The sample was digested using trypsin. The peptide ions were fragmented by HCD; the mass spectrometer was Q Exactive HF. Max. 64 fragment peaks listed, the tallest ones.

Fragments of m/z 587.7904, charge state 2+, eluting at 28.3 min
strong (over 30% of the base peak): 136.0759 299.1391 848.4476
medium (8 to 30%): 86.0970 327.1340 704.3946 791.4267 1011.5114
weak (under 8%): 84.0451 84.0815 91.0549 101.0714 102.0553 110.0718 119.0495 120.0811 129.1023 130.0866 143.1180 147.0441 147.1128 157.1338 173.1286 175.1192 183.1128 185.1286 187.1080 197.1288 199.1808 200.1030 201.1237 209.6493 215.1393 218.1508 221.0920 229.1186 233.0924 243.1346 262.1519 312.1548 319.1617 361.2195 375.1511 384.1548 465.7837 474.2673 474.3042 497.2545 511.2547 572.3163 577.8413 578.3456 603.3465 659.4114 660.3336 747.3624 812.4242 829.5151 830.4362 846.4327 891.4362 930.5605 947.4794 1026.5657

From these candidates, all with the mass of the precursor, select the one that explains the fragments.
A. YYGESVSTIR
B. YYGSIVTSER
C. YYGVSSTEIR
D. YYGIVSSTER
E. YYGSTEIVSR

Best fit: E
Count of matched b and y ions: 6 for A, 7 for B, 6 for C, 6 for D and 11 for E.

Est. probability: 99%
Identified fragments: immonium E-H2O at 84.05 | immonium L/I at 86.10 | immonium E at 102.06 | immonium Y at 136.08 | y1 at 175.12 | internal-VS at 187.11 | internal-EI-CO at 215.14 | internal-YG at 221.09 | internal-EI at 243.13 | y2 at 262.15 | a2 at 299.14 | b2 at 327.13 | y3 at 361.22 | internal-GSTE at 375.15 | b3 at 384.15 | y4 at 474.30 | y9-H2O++ at 497.25 | y5 at 603.35 | y6 at 704.39 | y7 at 791.43 | y8-H2O at 830.44 | y8 at 848.45 | y9 at 1011.51
Likely also present: EVTVSADEGIR (2+, m/z 588.30): b2 at 229.12 | y4 at 474.27 | y6 at 660.33 | y7 at 747.36 | y8 at 846.43 | y9 at 947.48